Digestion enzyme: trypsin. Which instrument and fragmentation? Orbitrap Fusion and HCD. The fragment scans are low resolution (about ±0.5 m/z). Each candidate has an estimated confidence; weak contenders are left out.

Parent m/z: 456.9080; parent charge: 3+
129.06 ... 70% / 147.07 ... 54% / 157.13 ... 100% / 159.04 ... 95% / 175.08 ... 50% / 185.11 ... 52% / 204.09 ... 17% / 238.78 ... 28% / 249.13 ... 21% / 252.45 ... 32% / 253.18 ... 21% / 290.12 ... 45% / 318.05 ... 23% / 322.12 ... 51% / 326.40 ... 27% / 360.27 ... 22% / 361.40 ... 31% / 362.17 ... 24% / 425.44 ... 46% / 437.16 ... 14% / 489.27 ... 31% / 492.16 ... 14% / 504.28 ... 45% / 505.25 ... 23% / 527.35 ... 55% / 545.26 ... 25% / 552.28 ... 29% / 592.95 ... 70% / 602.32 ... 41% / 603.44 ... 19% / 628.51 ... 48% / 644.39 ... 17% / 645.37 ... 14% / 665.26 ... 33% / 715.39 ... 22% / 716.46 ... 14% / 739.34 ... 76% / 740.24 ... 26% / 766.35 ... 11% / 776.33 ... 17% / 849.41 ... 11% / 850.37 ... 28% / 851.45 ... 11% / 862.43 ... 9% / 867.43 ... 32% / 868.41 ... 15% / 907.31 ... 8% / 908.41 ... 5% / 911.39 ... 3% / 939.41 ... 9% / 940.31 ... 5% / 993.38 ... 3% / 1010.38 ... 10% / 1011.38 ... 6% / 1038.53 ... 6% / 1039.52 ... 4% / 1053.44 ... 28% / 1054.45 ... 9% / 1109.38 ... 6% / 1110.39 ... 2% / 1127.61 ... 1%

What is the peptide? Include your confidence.
LAMWQHLENVK
Confidence: 0.99

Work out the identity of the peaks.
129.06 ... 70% y1-H2O / 147.07 ... 54% y1 / 157.13 ... 100% a2 / 159.04 ... 95% imm. W / 175.08 ... 50% ? / 185.11 ... 52% b2 / 204.09 ... 17% ? / 238.78 ... 28% ? / 249.13 ... 21% ? / 252.45 ... 32% ? / 253.18 ... 21% ? / 290.12 ... 45% y7+++ / 318.05 ... 23% ? / 322.12 ... 51% ? / 326.40 ... 27% ? / 360.27 ... 22% y3 / 361.40 ... 31% ? / 362.17 ... 24% ? / 425.44 ... 46% ? / 437.16 ... 14% ? / 489.27 ... 31% y4 / 492.16 ... 14% ? / 504.28 ... 45% ? / 505.25 ... 23% ? / 527.35 ... 55% y8++ / 545.26 ... 25% ? / 552.28 ... 29% ? / 592.95 ... 70% y9++ / 602.32 ... 41% y5 / 603.44 ... 19% y5 isotope / 628.51 ... 48% y10++ / 644.39 ... 17% ? / 645.37 ... 14% ? / 665.26 ... 33% ? / 715.39 ... 22% ? / 716.46 ... 14% ? / 739.34 ... 76% y6 / 740.24 ... 26% y6 isotope / 766.35 ... 11% ? / 776.33 ... 17% ? / 849.41 ... 11% y7-H2O / 850.37 ... 28% y7-NH3 / 851.45 ... 11% y7-NH3 isotope / 862.43 ... 9% b7-H2O / 867.43 ... 32% y7 / 868.41 ... 15% y7 isotope / 907.31 ... 8% ? / 908.41 ... 5% ? / 911.39 ... 3% ? / 939.41 ... 9% ? / 940.31 ... 5% ? / 993.38 ... 3% ? / 1010.38 ... 10% ? / 1011.38 ... 6% ? / 1038.53 ... 6% ? / 1039.52 ... 4% ? / 1053.44 ... 28% y8 / 1054.45 ... 9% y8 isotope / 1109.38 ... 6% ? / 1110.39 ... 2% ? / 1127.61 ... 1% ?

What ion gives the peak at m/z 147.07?
At m/z 147.07: y1, corresponding to the last residue (K), charge 1+.